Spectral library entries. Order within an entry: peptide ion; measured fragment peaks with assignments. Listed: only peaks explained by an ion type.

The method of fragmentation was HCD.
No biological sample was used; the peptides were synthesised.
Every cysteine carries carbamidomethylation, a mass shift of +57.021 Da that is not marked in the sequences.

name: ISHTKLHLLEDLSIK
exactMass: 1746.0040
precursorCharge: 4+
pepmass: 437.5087
ions:
  129.10: 918  # y1-H2O
  130.09: 362  # y1-NH3
  147.11: 744  # y1
  173.13: 262  # a2
  201.12: 266  # b2
  260.20: 307  # y2
  347.23: 659  # y3
  409.24: 353  # b7(2+)
  460.31: 225  # y4
  465.78: 389  # b8(2+)
  522.33: 219  # b9(2+)
  545.31: 1000  # y14(3+)
  575.34: 307  # y5
  635.35: 258  # b11-H2O(2+)
  644.36: 920  # b11(2+)
  817.47: 215  # b7
Confidence in the match: very strong, 99%

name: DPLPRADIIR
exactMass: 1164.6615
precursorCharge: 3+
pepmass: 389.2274
ions:
  158.09: 22  # y1-NH3
  175.12: 125  # y1
  183.15: 109  # internal PL-CO
  185.09: 111  # a2
  211.14: 27  # internal PL
  213.09: 71  # b2
  254.16: 20  # internal PR
  288.20: 27  # y2
  372.23: 33  # y6(2+)
  401.29: 85  # y3
  412.24: 94  # y7-NH3(2+)
  420.76: 1000  # y7(2+)
  440.22: 70  # internal PRAD
  477.30: 318  # y8(2+)
  525.82: 76  # y9(2+)
  553.31: 89  # internal PRADI
  587.35: 62  # y5
  666.39: 62  # internal PRADII
  726.43: 20  # y6-NH3
Confidence in the match: very strong, 99%

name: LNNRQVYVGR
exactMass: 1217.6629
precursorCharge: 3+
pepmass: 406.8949
ions:
  136.08: 114  # imm. Y
  175.12: 52  # y1
  200.14: 17  # a2
  211.11: 35  # b2-NH3
  215.11: 33  # y2-NH3
  228.13: 42  # b2
  232.14: 102  # y2
  235.14: 31  # internal VY-CO
  247.64: 20  # y4(2+)
  263.14: 17  # internal VY
  313.67: 40  # b5(2+)
  314.18: 25  # a3
  331.21: 255  # y3
  385.19: 17  # internal NNR
  430.74: 29  # y7-NH3(2+)
  439.25: 35  # y7(2+)
  487.76: 79  # y8-NH3(2+)
  494.27: 419  # y4
  496.28: 433  # y8(2+)
  513.25: 28  # internal NNRQ
  544.78: 272  # y9-NH3(2+)
  553.30: 1000  # y9(2+)
  593.34: 57  # y5
  609.31: 27  # b5-NH3
  626.34: 90  # b5
  697.41: 23  # a6
  708.38: 18  # b6-NH3
  721.40: 21  # y6
  725.41: 54  # b6
Confidence in the match: very strong, 99%

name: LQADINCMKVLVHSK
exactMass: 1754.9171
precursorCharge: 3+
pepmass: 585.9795
ions:
  110.07: 58  # imm. H
  129.10: 362  # y1-H2O
  130.09: 67  # y1-NH3
  147.11: 151  # y1
  225.12: 104  # b2-NH3
  234.14: 84  # y2
  242.15: 255  # b2
  371.20: 86  # y3
  580.30: 100  # p-NH3(3+)
  608.32: 126  # y10(2+)
  664.86: 146  # y11(2+)
  722.38: 183  # y12(2+)
  748.89: 125  # y13-H2O(2+)
  757.90: 1000  # y13(2+)
  813.41: 300  # y14-NH3(2+)
  821.92: 124  # y14(2+)
Confidence in the match: very strong, 99%

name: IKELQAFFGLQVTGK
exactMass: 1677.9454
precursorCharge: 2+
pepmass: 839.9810
ions:
  101.07: 53  # imm. Q
  120.08: 219  # imm. F
  129.10: 1000  # y1-H2O
  130.09: 106  # y1-NH3
  147.11: 136  # y1
  186.12: 59  # y2-H2O
  204.13: 141  # y2
  242.19: 122  # b2
  299.17: 67  # internal GLQ
  305.18: 224  # y3
  352.16: 78  # internal FFG
  353.22: 83  # b3-H2O
  371.23: 199  # b3
  404.25: 102  # y4
  423.20: 48  # internal AFFG
  446.24: 48  # internal FGLQ
  515.29: 53  # y5-NH3
  532.31: 53  # y5
  702.42: 89  # y7
  849.49: 59  # y8
  1034.57: 51  # b9
  1067.59: 48  # y10
Confidence in the match: very strong, 99%